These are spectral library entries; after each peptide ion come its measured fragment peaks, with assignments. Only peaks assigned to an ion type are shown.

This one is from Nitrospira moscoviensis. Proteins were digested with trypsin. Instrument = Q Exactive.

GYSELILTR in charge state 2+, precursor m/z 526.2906
84.045 / 6% = immonium E-H2O
86.097 / 46% = immonium L/I
102.055 / 5% = immonium E
112.087 / 4% = immonium R-NH3
136.075 / 74% = immonium Y
158.091 / 6% = y1-NH3
175.118 / 33% = y1
189.087 / 6% = int SE-CO
193.096 / 100% = a2
199.070 / 4% = int SE-H2O
199.180 / 6% = int LI-CO
215.137 / 5% = int LT
217.081 / 16% = int SE
221.091 / 21% = b2
227.174 / 11% = int LI
259.139 / 5% = y2-NH3
276.165 / 10% = y2
290.113 / 7% = b3-H2O
308.122 / 5% = b3
312.156 / 7% = int SEL-H2O
330.165 / 12% = int SEL
372.224 / 6% = y3-NH3
389.247 / 29% = y3
502.333 / 36% = y4
615.418 / 26% = y5
744.452 / 14% = y6
813.481 / 3% = y7-H2O
831.486 / 40% = y7
Confidence in the match: 0.99

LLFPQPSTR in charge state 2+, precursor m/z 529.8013
84.044 / 3% = immonium Q-NH3
86.097 / 68% = immonium L/I
101.071 / 9% = immonium Q
120.080 / 61% = immonium F
175.118 / 9% = y1
198.123 / 6% = int PQ-CO
199.179 / 86% = a2
226.117 / 37% = int PQ
227.174 / 65% = b2
276.165 / 3% = y2
334.669 / 3% = y6-NH3++
343.183 / 34% = y6++
416.714 / 4% = y7++
443.219 / 12% = y4-NH3
460.248 / 64% = y4
571.279 / 6% = y5-NH3
588.303 / 10% = y5
685.359 / 100% = y6
832.428 / 27% = y7
945.503 / 3% = y8
Confidence in the match: 0.99

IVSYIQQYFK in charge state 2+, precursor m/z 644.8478
101.071 / 9% = immonium Q
120.081 / 11% = immonium F
129.102 / 15% = y1-H2O
130.086 / 5% = y1-NH3
136.075 / 16% = immonium Y
147.112 / 11% = y1
185.164 / 100% = a2
187.107 / 3% = int VS
195.149 / 3% = b2-H2O
213.159 / 31% = b2
223.106 / 15% = int SY-CO
242.149 / 9% = int IQ
251.102 / 13% = int SY
257.124 / 11% = int QQ
282.180 / 5% = b3-H2O
292.127 / 4% = int QY
294.180 / 9% = y2
300.190 / 5% = b3
364.185 / 5% = int SYI
370.208 / 5% = int IQQ
457.242 / 10% = y3
533.271 / 4% = int YIQQ
568.271 / 6% = y4-NH3
585.300 / 5% = y4
696.328 / 9% = y5-NH3
713.355 / 7% = y5
1076.533 / 15% = y8
Confidence in the match: 0.99